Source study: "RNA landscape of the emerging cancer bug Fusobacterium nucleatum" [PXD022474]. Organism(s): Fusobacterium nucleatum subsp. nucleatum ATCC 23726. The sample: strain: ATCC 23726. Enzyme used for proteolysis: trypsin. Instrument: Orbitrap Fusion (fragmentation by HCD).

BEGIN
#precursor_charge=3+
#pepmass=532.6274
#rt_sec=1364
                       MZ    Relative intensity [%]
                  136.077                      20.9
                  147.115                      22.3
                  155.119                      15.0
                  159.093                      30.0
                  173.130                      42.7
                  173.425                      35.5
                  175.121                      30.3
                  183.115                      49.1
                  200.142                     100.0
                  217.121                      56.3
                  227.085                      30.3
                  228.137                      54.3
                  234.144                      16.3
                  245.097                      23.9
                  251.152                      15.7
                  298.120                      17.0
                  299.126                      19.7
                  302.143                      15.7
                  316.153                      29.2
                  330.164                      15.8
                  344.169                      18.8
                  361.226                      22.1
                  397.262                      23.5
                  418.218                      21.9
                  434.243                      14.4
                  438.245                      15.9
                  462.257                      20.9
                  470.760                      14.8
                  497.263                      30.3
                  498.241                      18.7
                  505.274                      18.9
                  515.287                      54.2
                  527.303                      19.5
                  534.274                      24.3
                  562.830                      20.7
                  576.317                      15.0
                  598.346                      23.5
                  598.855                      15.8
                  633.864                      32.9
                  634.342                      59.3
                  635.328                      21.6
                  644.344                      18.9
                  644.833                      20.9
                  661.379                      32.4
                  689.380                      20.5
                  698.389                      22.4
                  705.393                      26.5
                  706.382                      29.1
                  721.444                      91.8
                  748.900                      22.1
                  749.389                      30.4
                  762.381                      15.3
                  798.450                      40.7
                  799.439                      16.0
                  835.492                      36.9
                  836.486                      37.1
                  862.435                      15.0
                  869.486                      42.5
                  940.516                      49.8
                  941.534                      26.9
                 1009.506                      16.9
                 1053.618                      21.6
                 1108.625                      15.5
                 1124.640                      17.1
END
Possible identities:
#1 VTEAAALAAHKW[+15.9949]VGR, 70%
Neutral mass: 1594.860 Da
Peak annotations:
159.093: imm W
173.130: a2
175.121: y1
183.115: b2-H2O
330.164: b3
462.257: y8-NH3^2
470.760: y8^2
527.303: y9^2
562.830: y10^2
598.346: y11^2
633.864: y12^2
644.344: y5-NH3
661.379: y5
689.380: y13-H2O^2
698.389: y13^2
748.900: y14^2
798.450: b9
869.486: y7
940.516: y8
1053.618: y9
1124.640: y10